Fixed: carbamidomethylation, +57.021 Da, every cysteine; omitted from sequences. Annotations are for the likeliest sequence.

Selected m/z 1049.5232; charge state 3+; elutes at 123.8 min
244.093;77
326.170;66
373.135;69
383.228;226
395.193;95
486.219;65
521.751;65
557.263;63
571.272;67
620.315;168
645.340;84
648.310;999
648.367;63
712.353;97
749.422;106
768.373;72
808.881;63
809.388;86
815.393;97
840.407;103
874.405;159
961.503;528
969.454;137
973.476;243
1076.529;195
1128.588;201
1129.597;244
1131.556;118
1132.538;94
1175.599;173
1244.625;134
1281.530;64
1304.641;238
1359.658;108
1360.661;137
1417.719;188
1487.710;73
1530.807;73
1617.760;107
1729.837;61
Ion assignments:
244.093,internal-DQ
326.170,internal-VPE
373.135,internal-DQE
486.219,internal-LDQE
521.751,b(9)-H2O++
571.272,internal-PDTKE
620.315,a(5)
648.310,b(5)
749.422,y(6)
808.881,b(14)++
809.388,b(14)++ M+1
874.405,b(7)
961.503,y(8)
973.476,b(8)
1076.529,y(9)
1175.599,y(10)
1244.625,b(11)
1304.641,y(11)
1359.658,b(12)
1360.661,b(12) M+1
1417.719,y(12)
1487.710,b(13)
1530.807,y(13)
1729.837,b(15)
What it could be:
- RDNYVPEVSALDQELIEVDPDTKEMLK (confidence 99%)
Modified residues: none
Chemical formula: C136H220N34O49S
Theoretical neutral mass: 3145.5489 Da
Mass error: -0.4 ppm
Bond coverage: 13 of 26
From protein: Small ribosomal subunit protein eS17 (zgc:114188, A0A8P4KQ87)
Taxon: Dicentrarchus labrax
Observed mass: 3145.548 Da

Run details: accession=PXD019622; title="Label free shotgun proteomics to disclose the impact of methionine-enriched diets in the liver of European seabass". The biological source of the sample is Dicentrarchus labrax. Sample details: material: liver; time: 85 days of feeding. Proteolysis: trypsin. Acquisition instrument: Q Exactive.